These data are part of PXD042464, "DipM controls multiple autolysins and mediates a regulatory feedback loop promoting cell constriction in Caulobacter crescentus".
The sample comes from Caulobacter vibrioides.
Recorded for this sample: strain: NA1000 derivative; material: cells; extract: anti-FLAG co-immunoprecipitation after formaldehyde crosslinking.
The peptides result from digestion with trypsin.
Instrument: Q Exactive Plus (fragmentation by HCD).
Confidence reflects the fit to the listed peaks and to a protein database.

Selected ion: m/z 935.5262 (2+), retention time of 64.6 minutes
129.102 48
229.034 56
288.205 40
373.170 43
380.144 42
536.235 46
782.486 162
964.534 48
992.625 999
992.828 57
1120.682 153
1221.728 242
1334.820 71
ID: GVSEYLTQPLGPLQVIR
Reliability: fairly high
Monoisotopic mass: 1869.0360 Da
Matched intensity: 92%
Backbone bonds with an ion: 7 of 16
Protein's organism: Caulobacter vibrioides
Annotation:
a2: 129.10
y2: 288.21
b4: 373.17
SEY internal: 380.14
b5: 536.24
y7: 782.49
y9: 992.63
y10: 1120.68
y11: 1221.73
y12: 1334.82